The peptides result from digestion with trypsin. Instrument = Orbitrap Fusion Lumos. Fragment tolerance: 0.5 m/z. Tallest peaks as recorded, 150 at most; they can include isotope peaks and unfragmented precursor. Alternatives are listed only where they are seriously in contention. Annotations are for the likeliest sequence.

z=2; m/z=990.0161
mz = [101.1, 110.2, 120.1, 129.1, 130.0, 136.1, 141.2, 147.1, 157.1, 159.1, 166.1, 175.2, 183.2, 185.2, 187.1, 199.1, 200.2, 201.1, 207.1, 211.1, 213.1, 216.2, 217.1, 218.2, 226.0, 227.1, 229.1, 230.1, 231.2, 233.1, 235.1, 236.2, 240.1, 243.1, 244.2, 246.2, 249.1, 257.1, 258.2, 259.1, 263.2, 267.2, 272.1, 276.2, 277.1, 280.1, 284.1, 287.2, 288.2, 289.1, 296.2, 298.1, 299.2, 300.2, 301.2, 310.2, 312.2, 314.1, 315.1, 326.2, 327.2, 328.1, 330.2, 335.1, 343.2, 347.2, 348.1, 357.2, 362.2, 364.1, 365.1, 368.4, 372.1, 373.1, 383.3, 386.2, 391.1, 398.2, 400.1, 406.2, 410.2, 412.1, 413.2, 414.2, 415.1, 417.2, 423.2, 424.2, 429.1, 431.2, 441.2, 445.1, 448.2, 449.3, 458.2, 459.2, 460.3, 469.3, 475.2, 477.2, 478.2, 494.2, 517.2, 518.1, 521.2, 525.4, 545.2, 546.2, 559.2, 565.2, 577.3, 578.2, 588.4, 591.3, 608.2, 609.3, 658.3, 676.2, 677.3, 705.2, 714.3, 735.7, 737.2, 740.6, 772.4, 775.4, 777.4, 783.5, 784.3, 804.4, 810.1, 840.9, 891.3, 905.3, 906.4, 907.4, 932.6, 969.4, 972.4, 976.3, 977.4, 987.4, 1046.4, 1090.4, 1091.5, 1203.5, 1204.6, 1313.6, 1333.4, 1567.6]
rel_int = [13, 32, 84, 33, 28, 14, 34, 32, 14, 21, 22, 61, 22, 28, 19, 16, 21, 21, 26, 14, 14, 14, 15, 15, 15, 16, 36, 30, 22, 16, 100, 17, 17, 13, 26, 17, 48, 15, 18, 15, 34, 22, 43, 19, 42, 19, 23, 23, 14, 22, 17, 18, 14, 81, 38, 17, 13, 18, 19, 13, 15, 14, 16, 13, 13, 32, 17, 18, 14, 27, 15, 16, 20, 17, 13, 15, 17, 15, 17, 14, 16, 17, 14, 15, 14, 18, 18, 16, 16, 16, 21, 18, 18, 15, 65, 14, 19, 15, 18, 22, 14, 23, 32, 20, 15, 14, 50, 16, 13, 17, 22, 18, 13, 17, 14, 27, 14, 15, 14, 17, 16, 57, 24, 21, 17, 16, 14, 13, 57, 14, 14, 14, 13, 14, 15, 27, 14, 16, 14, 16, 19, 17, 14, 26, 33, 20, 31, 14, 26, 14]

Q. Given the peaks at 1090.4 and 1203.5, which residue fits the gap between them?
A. Taking the difference yields 113.1, in agreement with leucine or isoleucine (L/I), residue mass 113.1.

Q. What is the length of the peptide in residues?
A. Number of residues: 16.

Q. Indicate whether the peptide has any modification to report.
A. Yes. Present: carbamidomethylation on C15.

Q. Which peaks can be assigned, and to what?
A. 110.2 is immonium H | 157.1 is y1-H2O+ | 159.1 is immonium W | 175.2 is y1+ | 272.1 is a2+ | 300.2 is b2+ | 335.1 is y2+ | 448.2 is y3+ | 577.3 is y4+ | 676.2 is y5+ | 735.7 is y12++ | 784.3 is y13++ | 804.4 is y6+ | 905.3 is y7+ | 976.3 is y8+ | 1090.4 is y9+ | 1203.5 is y10+

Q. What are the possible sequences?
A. IWLPHELNATQVEIC[+57.0215]R
Assignment confidence: almost certain, 99%

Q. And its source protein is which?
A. DNA-directed RNA polymerase (SPN3US_0034, G5DEC7), residues 567 to 582.

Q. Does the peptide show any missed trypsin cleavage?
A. Count: 0.